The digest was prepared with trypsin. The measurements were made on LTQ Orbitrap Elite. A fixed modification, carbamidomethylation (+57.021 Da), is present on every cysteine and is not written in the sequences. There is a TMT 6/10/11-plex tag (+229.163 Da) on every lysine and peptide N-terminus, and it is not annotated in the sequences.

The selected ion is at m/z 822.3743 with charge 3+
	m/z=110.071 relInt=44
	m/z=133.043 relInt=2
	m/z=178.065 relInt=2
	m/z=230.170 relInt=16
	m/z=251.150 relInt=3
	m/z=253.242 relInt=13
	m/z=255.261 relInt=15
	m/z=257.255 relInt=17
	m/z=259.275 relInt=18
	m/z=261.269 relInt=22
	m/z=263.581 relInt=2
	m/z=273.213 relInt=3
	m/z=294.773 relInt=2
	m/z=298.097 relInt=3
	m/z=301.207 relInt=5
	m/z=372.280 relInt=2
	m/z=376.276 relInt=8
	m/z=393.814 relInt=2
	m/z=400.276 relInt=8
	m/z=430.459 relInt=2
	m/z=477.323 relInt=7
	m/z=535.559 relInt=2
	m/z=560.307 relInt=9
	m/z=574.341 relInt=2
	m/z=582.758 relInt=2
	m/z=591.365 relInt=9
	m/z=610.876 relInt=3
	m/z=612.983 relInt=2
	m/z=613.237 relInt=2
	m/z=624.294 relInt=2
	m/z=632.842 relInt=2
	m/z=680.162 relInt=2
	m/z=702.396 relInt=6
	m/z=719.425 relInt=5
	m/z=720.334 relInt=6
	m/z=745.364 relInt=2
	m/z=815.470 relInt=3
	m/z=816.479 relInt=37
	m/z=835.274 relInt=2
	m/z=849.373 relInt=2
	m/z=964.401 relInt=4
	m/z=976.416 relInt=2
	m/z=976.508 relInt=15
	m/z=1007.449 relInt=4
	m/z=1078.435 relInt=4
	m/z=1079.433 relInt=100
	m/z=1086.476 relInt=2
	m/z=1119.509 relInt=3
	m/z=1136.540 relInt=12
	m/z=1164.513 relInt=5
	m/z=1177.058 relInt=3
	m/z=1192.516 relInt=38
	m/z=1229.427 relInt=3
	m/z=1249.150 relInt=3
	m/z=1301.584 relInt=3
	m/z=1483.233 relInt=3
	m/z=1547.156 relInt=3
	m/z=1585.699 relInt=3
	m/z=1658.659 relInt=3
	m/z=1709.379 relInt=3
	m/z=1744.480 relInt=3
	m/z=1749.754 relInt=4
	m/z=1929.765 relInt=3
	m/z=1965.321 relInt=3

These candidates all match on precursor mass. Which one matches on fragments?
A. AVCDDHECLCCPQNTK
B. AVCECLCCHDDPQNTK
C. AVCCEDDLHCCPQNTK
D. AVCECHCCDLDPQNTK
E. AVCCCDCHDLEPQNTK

Answer: C
Count the b and y ions that match: 10 for A, 9 for B, 15 for C, 9 for D and 9 for E.

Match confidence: 99%
Fragment annotation: [(110.071, "imm H"), (133.043, "imm C(cam)"), (230.170, "tag ion"), (251.150, "LH internal"), (273.213, "a1+"), (298.097, "HC internal"), (301.207, "b1+"), (372.280, "a2+"), (376.276, "y1+"), (400.276, "b2+"), (477.323, "y2+"), (560.307, "b3+"), (574.341, "y3-NH3+"), (591.365, "y3+"), (702.396, "y4-NH3+"), (719.425, "y4+"), (720.334, "b4+"), (816.479, "y5+"), (849.373, "b5+"), (964.401, "b6+"), (976.508, "y6+"), (1079.433, "b7+"), (1119.509, "y7-NH3+"), (1136.540, "y7+"), (1192.516, "b8+")]